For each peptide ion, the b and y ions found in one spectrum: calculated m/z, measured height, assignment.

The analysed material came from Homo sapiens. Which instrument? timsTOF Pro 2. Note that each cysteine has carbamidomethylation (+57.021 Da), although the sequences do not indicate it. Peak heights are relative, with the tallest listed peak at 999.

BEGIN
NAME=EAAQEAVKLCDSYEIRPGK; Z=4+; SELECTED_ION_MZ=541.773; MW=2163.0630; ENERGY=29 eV
mz | Relative intensity | annotation
475.259 | 999 | y8++
570.372 | 945 | y5+
882.951 | 858 | y15++
699.415 | 835 | y6+
301.187 | 681 | y3+
818.430 | 486 | y14++
532.772 | 479 | y9++
733.377 | 459 | y12++
782.911 | 425 | y13++
854.398 | 413 | b15++
600.262 | 410 | b6+
350.211 | 406 | y6++
612.788 | 406 | y10++
949.510 | 387 | y8+
1064.537 | 325 | y9+
1337.652 | 325 | y11+
529.225 | 314 | b5+
862.478 | 306 | y7+
669.330 | 299 | y11++
400.183 | 280 | b4+
457.288 | 268 | y4+
1224.568 | 234 | y10+
431.743 | 122 | y7++
END

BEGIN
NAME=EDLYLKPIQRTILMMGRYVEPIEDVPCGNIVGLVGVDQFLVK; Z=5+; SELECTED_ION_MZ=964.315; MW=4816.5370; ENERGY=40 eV
mz | Relative intensity | annotation
905.509 | 999 | y8+
637.379 | 783 | y12++
749.419 | 579 | y6+
559.334 | 532 | y10++
1174.683 | 346 | y11+
1184.633 | 337 | y22++
1004.578 | 324 | y9+
1117.662 | 320 | y10+
521.224 | 307 | b4+
1452.754 | 298 | b24++
1273.751 | 260 | y12+
1136.106 | 225 | y21++
634.392 | 212 | y5+
848.488 | 169 | y7+
506.334 | 95 | y4+
END

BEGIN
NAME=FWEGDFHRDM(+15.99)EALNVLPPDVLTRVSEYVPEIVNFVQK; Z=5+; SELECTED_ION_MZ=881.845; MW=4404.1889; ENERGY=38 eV
mz | Relative intensity | annotation
988.952 | 999 | b16++
932.410 | 860 | b15++
882.875 | 780 | b14++
586.837 | 751 | y10++
635.351 | 744 | y5+
521.308 | 722 | y4+
1166.631 | 525 | y20++
782.314 | 467 | b6+
1073.599 | 401 | y9+
847.504 | 387 | y7+
537.303 | 372 | y9++
734.420 | 321 | y6+
1172.667 | 87 | y10+
END

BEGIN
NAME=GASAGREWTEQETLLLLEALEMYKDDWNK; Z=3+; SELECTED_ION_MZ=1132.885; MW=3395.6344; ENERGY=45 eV
mz | Relative intensity | annotation
702.313 | 999 | b13++
758.855 | 854 | b14++
671.311 | 737 | y10++
1099.488 | 661 | y8+
916.427 | 613 | b9+
815.397 | 599 | b15++
1215.104 | 593 | b22++
1045.470 | 586 | b10+
1516.703 | 379 | b14+
805.384 | 358 | y6+
993.002 | 152 | b18++
END

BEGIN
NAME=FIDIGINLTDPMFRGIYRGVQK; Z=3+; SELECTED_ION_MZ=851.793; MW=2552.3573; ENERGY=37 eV
mz | Relative intensity | annotation
1033.054 | 999 | y18++
376.187 | 971 | b3+
948.001 | 889 | y16++
431.261 | 761 | y4+
489.271 | 662 | b4+
261.160 | 635 | b2+
1089.596 | 596 | y19++
1147.110 | 591 | y20++
659.376 | 579 | b6+
726.401 | 541 | y12++
987.551 | 513 | b9+
886.503 | 502 | b8+
890.980 | 502 | y15++
1090.570 | 497 | b19++
1102.578 | 441 | b10+
546.292 | 392 | b5+
863.510 | 381 | y7+
783.914 | 326 | y13++
1076.632 | 320 | y9+
920.531 | 276 | y8+
773.419 | 232 | b7+
1451.794 | 182 | y12+
1004.543 | 160 | y17++
750.426 | 127 | y6+
834.438 | 55 | y14++
END

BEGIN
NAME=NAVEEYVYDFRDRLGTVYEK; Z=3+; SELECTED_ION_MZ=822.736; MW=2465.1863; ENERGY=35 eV
mz | Relative intensity | annotation
692.373 | 999 | y11++
1083.463 | 890 | b9+
414.198 | 794 | b4+
1096.026 | 780 | b18++
1141.060 | 753 | y18++
1176.579 | 739 | y19++
483.274 | 698 | y8++
831.418 | 684 | y13++
1160.548 | 678 | b19++
696.356 | 657 | y6+
880.952 | 657 | y14++
962.484 | 650 | y15++
285.156 | 643 | b3+
1091.526 | 622 | y17++
885.926 | 581 | b14++
805.373 | 554 | b7+
1014.495 | 438 | b17++
543.241 | 410 | b5+
1027.005 | 356 | y16++
END

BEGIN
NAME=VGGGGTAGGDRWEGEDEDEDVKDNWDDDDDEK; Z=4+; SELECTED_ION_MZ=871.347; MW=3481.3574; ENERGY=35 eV
mz | Relative intensity | annotation
995.388 | 999 | b20++
751.319 | 928 | b16++
276.155 | 541 | y2+
747.305 | 522 | y12++
429.209 | 458 | b6+
500.246 | 335 | b7+
1037.369 | 271 | y8+
END

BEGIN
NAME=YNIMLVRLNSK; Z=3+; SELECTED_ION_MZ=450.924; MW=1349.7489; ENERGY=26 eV
mz | Relative intensity | annotation
480.787 | 999 | y8++
829.525 | 979 | y7+
537.329 | 526 | y9++
960.566 | 399 | y8+
358.724 | 386 | y6++
594.350 | 382 | y10++
461.272 | 379 | y4+
617.373 | 355 | y5+
415.266 | 285 | y7++
522.238 | 282 | b4+
234.145 | 258 | y2+
278.114 | 221 | b2+
716.441 | 205 | y6+
391.198 | 131 | b3+
348.188 | 84 | y3+
END

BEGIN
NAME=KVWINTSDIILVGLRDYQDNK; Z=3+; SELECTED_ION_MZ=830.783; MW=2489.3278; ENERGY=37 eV
mz | Relative intensity | annotation
831.446 | 999 | y14++
982.508 | 375 | y17++
472.745 | 266 | b8++
554.773 | 258 | y9++
925.486 | 256 | y16++
874.963 | 213 | y15++
1132.089 | 209 | y19++
1115.597 | 207 | b19++
667.305 | 181 | y5+
1181.624 | 181 | y20++
1283.736 | 164 | b11+
527.334 | 162 | b4+
1039.050 | 156 | y18++
414.250 | 151 | b3+
717.391 | 134 | y12++
585.830 | 130 | b10++
1320.691 | 128 | y11+
1058.083 | 122 | b18++
529.287 | 117 | b9++
944.484 | 117 | b8+
1172.618 | 109 | b20++
1108.538 | 92 | y9+
1207.607 | 81 | y10+
912.523 | 58 | b16++
1057.568 | 57 | b9+
1170.652 | 51 | b10+
782.332 | 45 | y6+
773.933 | 38 | y13++
END

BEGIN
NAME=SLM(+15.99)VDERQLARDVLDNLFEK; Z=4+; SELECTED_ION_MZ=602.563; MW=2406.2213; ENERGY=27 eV
mz | Relative intensity | annotation
348.159 | 999 | b3+
650.351 | 779 | y5+
780.923 | 716 | y13++
423.224 | 661 | y3+
562.254 | 173 | b5+
END

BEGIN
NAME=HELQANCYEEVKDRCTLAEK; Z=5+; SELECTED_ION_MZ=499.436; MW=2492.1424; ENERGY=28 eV
mz | Relative intensity | annotation
380.193 | 999 | b3+
267.109 | 764 | b2+
674.848 | 728 | y11++
739.369 | 682 | y12++
508.251 | 674 | b4+
579.289 | 633 | b5+
347.193 | 619 | y3+
496.745 | 552 | y8++
276.155 | 547 | y2+
610.327 | 520 | y10++
560.793 | 448 | y9++
347.169 | 384 | b6++
721.355 | 366 | y6+
992.483 | 240 | y8+
561.324 | 212 | y5+
820.901 | 212 | y13++
693.331 | 208 | b6+
877.456 | 158 | y7+
1120.578 | 145 | y9+
138.581 | 41 | y2++
1373.579 | 41 | b11+
END

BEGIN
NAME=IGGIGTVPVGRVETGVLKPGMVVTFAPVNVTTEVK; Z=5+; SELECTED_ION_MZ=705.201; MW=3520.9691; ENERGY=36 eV
mz | Relative intensity | annotation
986.552 | 999 | y9+
228.134 | 758 | b3+
577.319 | 736 | y5+
493.779 | 733 | y9++
790.430 | 711 | y7+
618.359 | 454 | b13++
803.470 | 404 | b17++
697.394 | 382 | b15++
1015.571 | 341 | y19++
529.298 | 323 | y10++
668.883 | 320 | b14++
375.224 | 316 | y3+
476.271 | 313 | y4+
553.838 | 291 | b12++
867.517 | 276 | b18++
341.218 | 269 | b4+
398.240 | 257 | b5+
1366.780 | 235 | b28++
1605.932 | 235 | b17+
1010.075 | 229 | b21++
676.388 | 225 | y6+
1007.600 | 225 | b11+
702.890 | 219 | y13++
1109.143 | 216 | b23++
752.424 | 197 | y14++
598.356 | 182 | b7+
1204.657 | 175 | y11+
1305.705 | 175 | y12+
746.928 | 169 | b16++
1057.589 | 169 | y10+
1059.609 | 169 | b22++
1235.711 | 160 | b13+
1159.667 | 150 | b24++
1492.848 | 128 | b16+
1393.780 | 106 | b15+
889.499 | 97 | y8+
499.287 | 28 | b6+
END